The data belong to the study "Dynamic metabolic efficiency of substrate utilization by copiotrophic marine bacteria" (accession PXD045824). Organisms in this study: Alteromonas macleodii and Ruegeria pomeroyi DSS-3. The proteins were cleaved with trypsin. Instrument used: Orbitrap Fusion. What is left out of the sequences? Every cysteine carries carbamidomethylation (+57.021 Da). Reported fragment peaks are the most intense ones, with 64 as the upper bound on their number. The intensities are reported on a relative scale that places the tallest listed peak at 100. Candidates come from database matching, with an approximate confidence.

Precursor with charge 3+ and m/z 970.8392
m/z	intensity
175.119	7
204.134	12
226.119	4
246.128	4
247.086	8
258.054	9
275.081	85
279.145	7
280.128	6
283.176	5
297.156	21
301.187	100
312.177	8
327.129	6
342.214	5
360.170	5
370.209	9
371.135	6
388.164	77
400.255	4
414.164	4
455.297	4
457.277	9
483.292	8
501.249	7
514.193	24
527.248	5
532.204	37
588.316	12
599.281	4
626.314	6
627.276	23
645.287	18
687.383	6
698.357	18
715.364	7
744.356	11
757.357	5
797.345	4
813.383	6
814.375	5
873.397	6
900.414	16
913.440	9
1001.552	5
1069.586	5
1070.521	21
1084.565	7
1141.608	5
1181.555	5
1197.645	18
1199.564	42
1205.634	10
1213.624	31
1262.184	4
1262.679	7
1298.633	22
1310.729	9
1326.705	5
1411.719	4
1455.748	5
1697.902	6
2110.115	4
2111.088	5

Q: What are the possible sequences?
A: NCLIGAGALITENKEIPDNSLVMGVPGK [high]

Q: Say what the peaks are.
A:
301.19	y3
275.08	b2
388.16	b3
1213.62	b12
588.32	y6
204.13	y2
1205.63	y24^2
258.05	b2-NH3
457.28	y5
247.09	a2
501.25	b4
1262.68	y25^2 iso1
626.31	int. PDNSLV
327.13	int. PDN
371.14	b3-NH3
1697.90	b16
687.38	y7
527.25	int. PDNSL
1001.55	y10
1141.61	y22^2
360.17	a3
1326.71	y13
283.18	y3-H2O
1455.75	b14
400.26	y4
414.16	int. PDNS
1262.18	y25^2

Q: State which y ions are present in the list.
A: y2, y3, y4, y5, y6, y7, y10, y13, y22, y24 and y25.